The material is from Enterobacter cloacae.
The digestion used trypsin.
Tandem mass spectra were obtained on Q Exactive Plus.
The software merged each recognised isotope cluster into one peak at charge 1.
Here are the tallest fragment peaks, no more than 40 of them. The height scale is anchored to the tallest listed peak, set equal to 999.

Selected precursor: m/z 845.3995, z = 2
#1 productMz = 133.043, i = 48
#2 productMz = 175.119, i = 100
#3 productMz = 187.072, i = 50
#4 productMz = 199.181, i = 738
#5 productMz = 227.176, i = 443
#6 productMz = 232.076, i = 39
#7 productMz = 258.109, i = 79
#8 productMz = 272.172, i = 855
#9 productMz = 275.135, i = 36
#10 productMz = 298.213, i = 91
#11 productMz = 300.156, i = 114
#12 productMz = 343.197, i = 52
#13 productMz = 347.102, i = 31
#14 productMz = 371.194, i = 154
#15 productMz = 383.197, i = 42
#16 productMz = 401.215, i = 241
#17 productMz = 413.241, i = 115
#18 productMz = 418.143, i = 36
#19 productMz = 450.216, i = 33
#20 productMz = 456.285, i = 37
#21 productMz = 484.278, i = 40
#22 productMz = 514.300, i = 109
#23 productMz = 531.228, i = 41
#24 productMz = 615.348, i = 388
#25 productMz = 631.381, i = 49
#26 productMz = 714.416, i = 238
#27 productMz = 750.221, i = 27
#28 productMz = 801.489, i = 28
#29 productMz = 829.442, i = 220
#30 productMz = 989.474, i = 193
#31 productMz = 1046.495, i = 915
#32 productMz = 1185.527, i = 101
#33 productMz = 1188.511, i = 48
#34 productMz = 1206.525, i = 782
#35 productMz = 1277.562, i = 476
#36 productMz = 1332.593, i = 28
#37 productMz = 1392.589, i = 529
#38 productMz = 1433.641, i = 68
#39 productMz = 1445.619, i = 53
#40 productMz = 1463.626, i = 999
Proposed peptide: IIADAC(cam)GC(cam)DVTLEPR - 99%
Modified residues: carbamidomethylation on C6 and carbamidomethylation on C8
Mass error: -1.0 ppm
Explained intensity: 94%
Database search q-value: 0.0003
Annotated peaks: 133.043: Imm-C(cam) | 175.119: y1 | 187.072: int. AD | 199.181: a2 | 227.176: b2 | 232.076: int. AC(cam) | 258.109: int. ADA | 272.172: y2 | 298.213: b3 | 300.156: int. IAD | 347.102: int. DAC(cam) | 371.194: int. IADA | 401.215: y3 | 413.241: b4 | 418.143: int. ADAC(cam) | 456.285: a5 | 484.278: b5 | 514.300: y4 | 615.348: y5 | 714.416: y6 | 829.442: y7 | 989.474: y8 | 1046.495: y9 | 1188.511: y10-H2O | 1206.525: y10 | 1277.562: y11 | 1392.589: y12 | 1445.619: y13-H2O | 1463.626: y13